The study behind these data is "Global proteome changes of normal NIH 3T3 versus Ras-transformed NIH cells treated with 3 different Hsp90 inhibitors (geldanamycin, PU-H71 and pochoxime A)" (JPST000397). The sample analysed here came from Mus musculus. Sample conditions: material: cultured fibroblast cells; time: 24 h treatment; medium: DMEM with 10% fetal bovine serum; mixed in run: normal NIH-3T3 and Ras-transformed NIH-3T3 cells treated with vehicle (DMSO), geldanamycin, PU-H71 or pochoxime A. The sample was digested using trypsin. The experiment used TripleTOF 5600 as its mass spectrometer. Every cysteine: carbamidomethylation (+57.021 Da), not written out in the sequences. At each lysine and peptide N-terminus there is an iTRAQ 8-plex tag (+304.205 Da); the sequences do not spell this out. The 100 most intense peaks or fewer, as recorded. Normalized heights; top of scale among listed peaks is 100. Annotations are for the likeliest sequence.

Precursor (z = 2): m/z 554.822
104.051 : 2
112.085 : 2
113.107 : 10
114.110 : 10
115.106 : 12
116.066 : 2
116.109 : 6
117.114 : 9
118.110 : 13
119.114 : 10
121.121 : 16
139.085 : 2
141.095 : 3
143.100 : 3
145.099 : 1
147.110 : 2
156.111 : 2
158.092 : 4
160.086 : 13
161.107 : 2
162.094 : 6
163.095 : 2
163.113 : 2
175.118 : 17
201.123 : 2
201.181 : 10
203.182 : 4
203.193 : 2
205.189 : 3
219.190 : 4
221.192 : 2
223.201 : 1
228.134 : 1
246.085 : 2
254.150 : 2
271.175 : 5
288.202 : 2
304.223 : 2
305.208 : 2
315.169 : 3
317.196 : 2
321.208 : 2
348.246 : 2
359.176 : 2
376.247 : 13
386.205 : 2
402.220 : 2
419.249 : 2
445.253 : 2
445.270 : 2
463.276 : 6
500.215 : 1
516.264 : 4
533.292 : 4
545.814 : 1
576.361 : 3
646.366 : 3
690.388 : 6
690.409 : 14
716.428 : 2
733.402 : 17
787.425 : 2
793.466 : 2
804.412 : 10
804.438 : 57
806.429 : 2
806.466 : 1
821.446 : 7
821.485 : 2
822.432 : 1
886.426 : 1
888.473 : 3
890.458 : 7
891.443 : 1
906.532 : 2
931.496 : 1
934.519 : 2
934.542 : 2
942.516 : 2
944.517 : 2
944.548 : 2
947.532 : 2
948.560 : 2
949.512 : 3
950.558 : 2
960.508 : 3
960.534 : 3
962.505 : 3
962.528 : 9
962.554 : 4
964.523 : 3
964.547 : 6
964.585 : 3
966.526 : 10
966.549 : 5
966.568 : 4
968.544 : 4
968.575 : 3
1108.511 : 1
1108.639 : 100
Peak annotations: imm(M) = 104.051 | imm(R-NH3) = 112.085 | tag reporter = 113.107 | tag reporter = 114.110 | tag reporter = 115.106 | tag reporter = 116.109 | tag reporter = 117.114 | tag reporter = 118.110 | tag reporter = 119.114 | tag reporter = 121.121 | y1-NH3 = 158.092 | y1 = 175.118 | y2-NH3 = 271.175 | y2 = 288.202 | y5-NH3(2+) = 315.169 | INM internal = 359.176 | b1 = 376.247 | y3-NH3 = 402.220 | y3 = 419.249 | b2-H2O = 445.270 | b2 = 463.276 | y4-NH3 = 516.264 | y4 = 533.292 | precursor-H2O(2+) = 545.814 | b3 = 576.361 | y5 = 646.366 | b4 = 690.409 | y6 = 733.402 | b5-NH3 = 804.412 | b5 = 821.446 | a6 = 906.532 | b6 = 934.542 | precursor = 1108.639
Sequence: ASINMLR
ID confidence: 99%
Modified residues: only the fixed ones | Elemental formula: C40[13C]7H85N14[15N]O13S | Share of listed intensity explained: 55% | Bonds covered: 6 of 6 | Source protein: Large ribosomal subunit protein uL30 (Rpl7, P14148) | Protein positions: 150-156 | Taxon: Mus musculus | Precursor neutral mass: 1107.629 Da